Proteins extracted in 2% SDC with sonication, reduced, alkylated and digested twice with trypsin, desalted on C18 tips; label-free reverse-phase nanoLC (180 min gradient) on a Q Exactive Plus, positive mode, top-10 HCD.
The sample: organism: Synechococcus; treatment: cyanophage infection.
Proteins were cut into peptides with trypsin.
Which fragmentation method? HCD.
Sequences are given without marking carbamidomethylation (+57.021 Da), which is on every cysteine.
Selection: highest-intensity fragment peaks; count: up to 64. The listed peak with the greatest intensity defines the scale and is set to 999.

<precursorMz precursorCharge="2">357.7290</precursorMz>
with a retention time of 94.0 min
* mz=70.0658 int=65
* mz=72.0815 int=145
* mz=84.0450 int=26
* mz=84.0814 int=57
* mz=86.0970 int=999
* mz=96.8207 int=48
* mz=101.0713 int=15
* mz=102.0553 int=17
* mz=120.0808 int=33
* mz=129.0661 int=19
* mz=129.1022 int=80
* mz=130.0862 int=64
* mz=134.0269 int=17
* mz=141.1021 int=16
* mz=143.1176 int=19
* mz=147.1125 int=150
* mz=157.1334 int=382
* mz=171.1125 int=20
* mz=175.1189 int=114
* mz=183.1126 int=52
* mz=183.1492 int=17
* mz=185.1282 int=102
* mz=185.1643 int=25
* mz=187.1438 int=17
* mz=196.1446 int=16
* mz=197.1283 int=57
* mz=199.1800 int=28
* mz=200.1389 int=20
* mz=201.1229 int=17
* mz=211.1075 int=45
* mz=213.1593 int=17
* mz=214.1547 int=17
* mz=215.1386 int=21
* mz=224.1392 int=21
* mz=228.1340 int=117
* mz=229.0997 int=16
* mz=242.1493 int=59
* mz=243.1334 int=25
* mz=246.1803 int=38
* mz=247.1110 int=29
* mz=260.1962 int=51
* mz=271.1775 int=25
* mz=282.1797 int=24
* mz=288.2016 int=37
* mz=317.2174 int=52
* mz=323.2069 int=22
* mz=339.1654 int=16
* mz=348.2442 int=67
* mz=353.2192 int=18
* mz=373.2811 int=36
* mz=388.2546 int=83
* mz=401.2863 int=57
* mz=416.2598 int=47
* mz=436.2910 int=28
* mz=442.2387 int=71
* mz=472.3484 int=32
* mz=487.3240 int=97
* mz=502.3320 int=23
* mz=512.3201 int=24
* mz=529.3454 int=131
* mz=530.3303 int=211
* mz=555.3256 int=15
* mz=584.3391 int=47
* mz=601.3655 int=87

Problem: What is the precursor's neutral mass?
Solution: It is 713.443 Da, since (m/z − 1.00728) × 2 gives that value.

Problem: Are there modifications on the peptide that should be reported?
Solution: No, none.

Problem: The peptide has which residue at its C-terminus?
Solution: Lysine, K.

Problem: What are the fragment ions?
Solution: y1 +K (147.1125) | y2 +L (260.1962) | y4 +QV (487.3240) | y6 +GG (601.3655) | b2 +IG (171.1125) | b3 +G (228.1340) | y1-H2O (129.1022) | y1-NH3 (130.0862) | y6-NH3 (584.3391) | b4-NH3 (339.1654) | a2 (143.1176) | a3 (200.1389) | internal VL-CO (185.1643) | internal VL (213.1593) | Imm-V (72.0815) | Imm-Q-NH3 (84.0450) | Imm-K-NH3 (84.0814) | Imm-L/I (86.0970) | Imm-Q (101.0713)

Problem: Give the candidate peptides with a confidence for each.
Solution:
1) IGGQVLK (85%)
2) another sequence or form (15%)